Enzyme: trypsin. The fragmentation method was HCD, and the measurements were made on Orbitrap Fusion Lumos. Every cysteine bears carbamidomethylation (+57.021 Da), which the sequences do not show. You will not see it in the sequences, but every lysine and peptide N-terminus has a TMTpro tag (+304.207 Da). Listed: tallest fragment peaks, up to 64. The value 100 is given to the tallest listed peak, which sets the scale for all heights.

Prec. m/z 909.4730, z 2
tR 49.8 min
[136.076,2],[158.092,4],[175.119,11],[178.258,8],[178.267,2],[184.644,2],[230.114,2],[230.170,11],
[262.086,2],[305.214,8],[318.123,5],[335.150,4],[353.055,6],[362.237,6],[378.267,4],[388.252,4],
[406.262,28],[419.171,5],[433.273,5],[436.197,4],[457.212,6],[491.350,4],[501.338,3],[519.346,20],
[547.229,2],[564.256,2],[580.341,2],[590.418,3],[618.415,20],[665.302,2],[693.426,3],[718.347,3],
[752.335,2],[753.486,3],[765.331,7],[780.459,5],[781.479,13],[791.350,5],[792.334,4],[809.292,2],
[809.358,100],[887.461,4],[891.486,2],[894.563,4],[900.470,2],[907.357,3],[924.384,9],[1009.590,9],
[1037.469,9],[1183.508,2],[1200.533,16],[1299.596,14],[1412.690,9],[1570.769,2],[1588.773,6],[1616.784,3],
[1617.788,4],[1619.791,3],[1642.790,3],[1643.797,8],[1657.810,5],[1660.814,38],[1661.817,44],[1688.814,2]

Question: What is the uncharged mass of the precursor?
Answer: In daltons, 1816.931, from (m/z − 1.00728) × 2.

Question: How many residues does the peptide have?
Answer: It has 13 residues.

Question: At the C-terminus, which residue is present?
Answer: R, that is, arginine.

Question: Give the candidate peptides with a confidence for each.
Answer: TIVYLDGSTQTCR
Certainty: 0.99

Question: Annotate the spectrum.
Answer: 809.358 y7+, 406.262 b1+, 618.415 b3+, 519.346 b2+, 1200.533 y10+, 1299.596 y11+, 781.479 b4+, 175.119 y1+, 1412.690 y12+, 1037.469 y9+, 1009.590 b6+, 924.384 y8+, 305.214 intact tag, 791.350 y7-H2O+, 318.123 y2-NH3+, 419.171 y3-NH3+, 491.350 a2+, 792.334 y7-NH3+, 894.563 b5+, 378.267 a1+, 158.092 y1-NH3+, 436.197 y3+, 335.150 y2+, 501.338 b2-H2O+, 590.418 a3+, 907.357 y8-NH3+, 753.486 a4+, 752.335 y6+, 262.086 internal TC, 136.076 Imm-Y, 900.470 precursor-H2O++, 1183.508 y10-NH3+, 547.229 y4-NH3+, 230.114 internal TQ, 665.302 y5+, 564.256 y4+

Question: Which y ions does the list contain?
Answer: y1, y2, y3, y4, y5, y6, y7, y8, y9, y10, y11 and y12.

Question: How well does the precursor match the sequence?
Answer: The calculated value is m/z 909.4730, and the resulting error is 0.0 ppm.

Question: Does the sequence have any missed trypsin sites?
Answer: Zero.